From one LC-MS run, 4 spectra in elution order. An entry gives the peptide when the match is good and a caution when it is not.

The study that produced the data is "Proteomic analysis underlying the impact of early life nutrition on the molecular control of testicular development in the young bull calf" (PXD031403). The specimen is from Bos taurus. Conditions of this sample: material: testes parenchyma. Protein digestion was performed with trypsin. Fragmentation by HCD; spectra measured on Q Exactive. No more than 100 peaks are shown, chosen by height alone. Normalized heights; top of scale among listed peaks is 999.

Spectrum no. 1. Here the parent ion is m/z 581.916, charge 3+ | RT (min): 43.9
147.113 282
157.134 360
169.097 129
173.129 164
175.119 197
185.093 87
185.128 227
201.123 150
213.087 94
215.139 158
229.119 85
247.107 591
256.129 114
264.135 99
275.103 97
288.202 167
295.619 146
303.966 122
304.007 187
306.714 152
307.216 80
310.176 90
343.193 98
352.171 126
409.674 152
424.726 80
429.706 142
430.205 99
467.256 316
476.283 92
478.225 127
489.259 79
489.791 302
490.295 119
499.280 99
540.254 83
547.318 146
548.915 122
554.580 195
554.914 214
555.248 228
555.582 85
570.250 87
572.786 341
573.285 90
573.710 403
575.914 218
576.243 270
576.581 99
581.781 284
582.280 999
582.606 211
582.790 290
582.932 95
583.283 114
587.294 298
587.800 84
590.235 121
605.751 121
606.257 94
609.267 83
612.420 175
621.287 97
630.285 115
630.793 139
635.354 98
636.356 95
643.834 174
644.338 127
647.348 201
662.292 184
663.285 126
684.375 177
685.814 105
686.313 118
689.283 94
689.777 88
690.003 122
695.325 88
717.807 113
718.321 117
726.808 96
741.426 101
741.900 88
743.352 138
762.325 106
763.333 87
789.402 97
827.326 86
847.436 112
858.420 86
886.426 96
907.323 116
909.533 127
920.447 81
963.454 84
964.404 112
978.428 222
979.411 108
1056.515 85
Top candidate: QYELM(+15.99)VHTDM(+15.99)DMAK [0.50]; alternatively QYELM(+15.99)VHTDMDM(+15.99)AK [0.35]
Ion assignments for the first candidate:
- y1, 147.113
- y2-NH3, 201.123
- a2, 264.135
- b2-NH3, 275.103
- parent-H2O(3+), 575.914
- parent-NH3(3+), 576.243
- parent-NH3(3+)+i, 576.581
- y10(2+), 605.751
- y10(2+)+i, 606.257
- y11(2+), 662.292
- b5-H2O, 663.285
- b11-H2O(2+), 689.283
- y12-H2O(2+), 717.807
- y12(2+), 726.808
- y7-CH4SO, 763.333
- y7, 827.326
- y8, 964.404

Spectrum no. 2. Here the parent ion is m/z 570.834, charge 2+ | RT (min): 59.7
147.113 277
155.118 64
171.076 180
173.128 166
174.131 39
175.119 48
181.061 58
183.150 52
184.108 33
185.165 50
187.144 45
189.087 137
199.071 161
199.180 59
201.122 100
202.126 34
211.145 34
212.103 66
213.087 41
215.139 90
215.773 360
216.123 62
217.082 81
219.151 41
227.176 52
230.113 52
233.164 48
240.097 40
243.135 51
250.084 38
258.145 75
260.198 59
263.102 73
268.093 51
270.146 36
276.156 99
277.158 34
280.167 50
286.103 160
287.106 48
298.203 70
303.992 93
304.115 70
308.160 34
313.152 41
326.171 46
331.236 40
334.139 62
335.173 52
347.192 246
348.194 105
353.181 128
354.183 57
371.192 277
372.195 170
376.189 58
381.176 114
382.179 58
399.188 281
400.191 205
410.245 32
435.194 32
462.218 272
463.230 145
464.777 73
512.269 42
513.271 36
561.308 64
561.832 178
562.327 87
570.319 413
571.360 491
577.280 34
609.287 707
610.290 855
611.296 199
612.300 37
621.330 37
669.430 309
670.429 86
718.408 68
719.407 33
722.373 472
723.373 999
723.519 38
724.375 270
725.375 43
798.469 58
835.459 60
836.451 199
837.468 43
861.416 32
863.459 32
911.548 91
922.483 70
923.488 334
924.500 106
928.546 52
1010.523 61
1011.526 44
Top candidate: QTLEPQLALK [0.90]
Bonds covered: 6 of 9
Ion assignments:
- y1, 147.113
- b2-H2O, 212.103
- b2-NH3, 213.087
- b2, 230.113
- y2, 260.198
- b3-NH3, 326.171
- y3, 331.236
- parent-H2O(2+), 561.832
- y6, 669.430
- y6+i, 670.429
- y7, 798.469
- b8-H2O, 863.459
- y8, 911.548
Probable co-eluting peptide: ESSLLFDAEK, charge 2, m/z 569.79; its peaks: b2 217.082, y2 276.156, b3 304.115, y3 347.192, y4 462.218, y5 609.287, y6 722.373, y7 835.459, y8 922.483

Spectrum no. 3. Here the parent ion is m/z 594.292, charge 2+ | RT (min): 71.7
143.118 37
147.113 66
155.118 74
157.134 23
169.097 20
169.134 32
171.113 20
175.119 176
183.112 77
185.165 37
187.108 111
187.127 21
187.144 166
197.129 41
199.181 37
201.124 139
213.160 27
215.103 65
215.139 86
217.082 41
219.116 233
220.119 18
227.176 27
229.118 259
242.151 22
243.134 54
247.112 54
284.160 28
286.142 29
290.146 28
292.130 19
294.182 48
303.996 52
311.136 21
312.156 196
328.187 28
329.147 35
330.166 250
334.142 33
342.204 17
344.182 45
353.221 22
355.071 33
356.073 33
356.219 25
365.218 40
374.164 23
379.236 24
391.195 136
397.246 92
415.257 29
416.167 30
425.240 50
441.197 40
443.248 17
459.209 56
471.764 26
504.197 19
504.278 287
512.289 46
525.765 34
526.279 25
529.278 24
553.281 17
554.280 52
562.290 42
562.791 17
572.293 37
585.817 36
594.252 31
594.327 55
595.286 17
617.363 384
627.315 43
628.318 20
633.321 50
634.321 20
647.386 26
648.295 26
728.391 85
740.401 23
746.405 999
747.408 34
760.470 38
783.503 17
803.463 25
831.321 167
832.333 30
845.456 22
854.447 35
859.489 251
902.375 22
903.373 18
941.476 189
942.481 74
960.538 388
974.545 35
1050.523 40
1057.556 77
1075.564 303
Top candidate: M(+15.99)VSNLDFAFK [0.90]
Bonds covered: 8 of 9
Ion assignments:
- y1, 147.113
- b2-CH4SO, 183.112
- a2, 219.116
- a2+i, 220.119
- b2, 247.112
- y2, 294.182
- b3, 334.142
- y3, 365.218
- y4, 512.289
- y5, 627.315
- y5+i, 628.318
- y6, 740.401
- y7, 854.447
- y8, 941.476
- y8+i, 942.481
Probable co-eluting peptide: IDTIEIITDR, charge 2, m/z 594.83; its peaks: y1 175.119, b2 229.118, y2 290.146, b3 330.166, y3 391.195, y4 504.278, b5 572.293, y5 617.363, y6 746.405, y7 859.489, y8 960.538, y9 1075.564

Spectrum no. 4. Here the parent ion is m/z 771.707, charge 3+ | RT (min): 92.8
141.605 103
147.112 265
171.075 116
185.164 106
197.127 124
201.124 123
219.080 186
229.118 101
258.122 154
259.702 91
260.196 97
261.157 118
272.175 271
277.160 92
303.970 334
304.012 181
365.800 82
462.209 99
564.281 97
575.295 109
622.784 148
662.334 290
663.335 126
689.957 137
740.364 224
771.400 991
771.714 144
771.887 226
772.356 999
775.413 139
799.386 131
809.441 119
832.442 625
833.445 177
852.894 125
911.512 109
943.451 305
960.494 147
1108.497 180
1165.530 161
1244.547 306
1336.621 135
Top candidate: DMTLIHSYFGSTQGLSDELAK [0.90]
Bonds covered: 8 of 20
Ion assignments:
- y1, 147.112
- y2-NH3, 201.124
- a2, 219.080
- y5, 575.295
- y6, 662.334
- y6+i, 663.335
- y7, 775.413
- y8, 832.442
- y8+i, 833.445
- y9-NH3, 943.451
- y9, 960.494
- b9, 1108.497
- b10, 1165.530